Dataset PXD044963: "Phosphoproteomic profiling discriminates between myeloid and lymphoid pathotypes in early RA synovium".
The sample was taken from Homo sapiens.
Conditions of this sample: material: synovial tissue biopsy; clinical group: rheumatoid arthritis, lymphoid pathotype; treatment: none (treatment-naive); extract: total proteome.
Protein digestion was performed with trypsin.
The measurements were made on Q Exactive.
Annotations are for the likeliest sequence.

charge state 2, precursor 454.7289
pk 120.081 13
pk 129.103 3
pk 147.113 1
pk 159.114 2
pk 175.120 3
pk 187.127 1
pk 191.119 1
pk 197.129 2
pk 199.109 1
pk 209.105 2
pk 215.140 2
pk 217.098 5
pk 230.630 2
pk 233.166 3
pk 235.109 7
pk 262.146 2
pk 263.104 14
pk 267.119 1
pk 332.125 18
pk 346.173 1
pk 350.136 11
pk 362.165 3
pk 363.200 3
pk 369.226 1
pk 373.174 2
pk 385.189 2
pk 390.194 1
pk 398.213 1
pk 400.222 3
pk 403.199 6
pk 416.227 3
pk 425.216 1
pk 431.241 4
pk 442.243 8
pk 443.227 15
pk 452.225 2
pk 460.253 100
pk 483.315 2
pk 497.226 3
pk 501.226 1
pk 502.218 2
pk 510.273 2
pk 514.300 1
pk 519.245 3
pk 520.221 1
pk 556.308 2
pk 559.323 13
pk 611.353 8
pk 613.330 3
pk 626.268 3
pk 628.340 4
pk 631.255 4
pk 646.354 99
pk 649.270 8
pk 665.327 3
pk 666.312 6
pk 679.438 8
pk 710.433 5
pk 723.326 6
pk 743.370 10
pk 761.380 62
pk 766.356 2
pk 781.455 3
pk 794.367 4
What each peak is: 175.120 [y1 +R] | 363.200 [y3 +TS] | 460.253 [y4 +P] | 230.630 [y4(2+)] | 559.323 [y5 +V] | 646.354 [y6 +S] | 761.380 [y7 +D] | 263.104 [b2 +FD] | 350.136 [b3 +S] | 346.173 [y3-NH3] | 442.243 [y4-H2O] | 443.227 [y4-NH3] | 628.340 [y6-H2O] | 743.370 [y7-H2O] | 332.125 [b3-H2O] | 235.109 [a2] | 197.129 [internal VP] | 199.109 [internal PT] | 120.081 [immonium F]
Shortlist:
- FDSVPTSR, probability 0.99
PTMs: none
Elemental formula: C39H61N11O14
Monoisotopic mass: 907.4399 Da
Mass error: +3.6 ppm
Matched intensity: 74%
Observed mass: 907.443 Da
Order not fixed by the main ion series: T6-S7